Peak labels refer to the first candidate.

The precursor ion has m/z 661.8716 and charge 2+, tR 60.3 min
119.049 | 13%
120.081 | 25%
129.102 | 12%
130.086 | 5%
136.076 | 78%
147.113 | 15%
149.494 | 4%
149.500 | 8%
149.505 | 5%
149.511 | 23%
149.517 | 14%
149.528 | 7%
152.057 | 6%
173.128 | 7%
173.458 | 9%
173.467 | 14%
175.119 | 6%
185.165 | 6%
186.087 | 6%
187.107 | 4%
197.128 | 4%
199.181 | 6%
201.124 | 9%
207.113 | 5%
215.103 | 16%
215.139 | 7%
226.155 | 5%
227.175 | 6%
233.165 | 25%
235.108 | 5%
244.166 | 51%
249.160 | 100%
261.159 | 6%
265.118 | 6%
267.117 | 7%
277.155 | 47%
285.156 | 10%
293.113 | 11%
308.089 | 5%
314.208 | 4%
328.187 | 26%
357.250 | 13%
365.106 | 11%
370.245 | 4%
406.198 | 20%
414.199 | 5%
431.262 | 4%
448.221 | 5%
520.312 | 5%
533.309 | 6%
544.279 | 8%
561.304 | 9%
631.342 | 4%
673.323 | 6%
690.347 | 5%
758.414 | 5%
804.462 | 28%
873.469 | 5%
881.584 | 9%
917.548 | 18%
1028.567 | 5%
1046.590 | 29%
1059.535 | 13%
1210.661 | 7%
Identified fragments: y_1-H2O = 129.10, y_1-NH3 = 130.09, imm. Y = 136.08, y_1 = 147.11, y_2-H2O = 226.16, y_2 = 244.17, a_2 = 249.16, int. YE-CO = 265.12, b_2 = 277.16, int. LGN = 285.16, int. YE = 293.11, y_3 = 357.25, b_3 = 406.20, int. ELGN = 414.20, int. GNIY = 448.22, y_4 = 520.31, b_6-NH3 = 673.32, b_6 = 690.35, y_7 = 804.46, y_8 = 917.55, y_9 = 1046.59
Sequences that fit:
1) LYELGNIYLPK (75%)
2) LYELGNIYIPK (20%)
Neutral mass: 1321.729 Da

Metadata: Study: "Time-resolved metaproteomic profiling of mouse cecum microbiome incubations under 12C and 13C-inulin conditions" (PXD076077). For digestion, trypsin was used. Spectra were acquired by HCD fragmentation; the instrument was Orbitrap Fusion.